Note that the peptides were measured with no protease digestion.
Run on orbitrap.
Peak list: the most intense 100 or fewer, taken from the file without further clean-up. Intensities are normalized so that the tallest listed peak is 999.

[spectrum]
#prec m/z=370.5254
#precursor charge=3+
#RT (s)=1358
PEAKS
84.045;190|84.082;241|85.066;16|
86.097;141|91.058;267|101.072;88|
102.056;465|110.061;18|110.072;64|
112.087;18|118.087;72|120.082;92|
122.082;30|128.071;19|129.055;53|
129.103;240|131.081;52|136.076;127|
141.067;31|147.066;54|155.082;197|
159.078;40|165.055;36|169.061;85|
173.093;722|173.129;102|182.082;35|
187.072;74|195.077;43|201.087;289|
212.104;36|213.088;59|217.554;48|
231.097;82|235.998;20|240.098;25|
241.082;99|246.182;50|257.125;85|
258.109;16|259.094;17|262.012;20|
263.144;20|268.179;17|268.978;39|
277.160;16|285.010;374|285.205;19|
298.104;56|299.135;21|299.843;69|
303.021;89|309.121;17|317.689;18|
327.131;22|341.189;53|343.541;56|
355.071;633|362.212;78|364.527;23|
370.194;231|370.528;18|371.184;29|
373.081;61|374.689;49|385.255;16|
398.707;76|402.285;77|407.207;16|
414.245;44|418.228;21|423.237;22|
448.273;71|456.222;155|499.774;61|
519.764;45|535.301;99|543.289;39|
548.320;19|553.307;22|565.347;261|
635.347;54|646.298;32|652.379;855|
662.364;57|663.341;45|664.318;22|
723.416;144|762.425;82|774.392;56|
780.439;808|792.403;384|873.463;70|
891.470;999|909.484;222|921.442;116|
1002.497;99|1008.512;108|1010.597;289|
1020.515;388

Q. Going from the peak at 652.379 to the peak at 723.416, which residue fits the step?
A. The interval measures 71.037 and matches alanine (A), residue mass 71.037.

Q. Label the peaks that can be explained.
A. y1 118.09 | y2 246.18 | y3 402.29 | y4 565.35 | y5 652.38 | y6 723.42 | y6^2 362.21 | y7 780.44 | y8 909.48 | y9^2 519.76 | b2 201.09 | y3-NH3 385.26 | y4-NH3 548.32 | y5-NH3 635.35 | y5-H2O^2 317.69 | y7-H2O 762.43 | y8-H2O 891.47 | y9-H2O 1020.52 | a2 173.09 | precursor^3 370.53 | int. AS-CO 131.08 | int. AS-H2O 141.07 | int. AS 159.08 | int. EG-H2O 169.06 | int. EG 187.07 | int. EE-CO 231.10 | int. EGA-H2O 240.10 | int. EE-H2O 241.08 | int. EGA 258.11 | int. EE 259.09 | int. RK 285.21 | int. SYR 407.21 | int. SYRK 535.30 | immonium E-H2O 84.05 | immonium K-NH3 84.08 | immonium E 102.06 | immonium R-NH3 112.09 | immonium Y 136.08

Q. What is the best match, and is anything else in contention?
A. AEEGASYRKV - very high

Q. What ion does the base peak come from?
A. The signal at m/z 891.470 is annotated y8-H2O: the last 8 residues (EGASYRKV), charge 1+ after loss of water.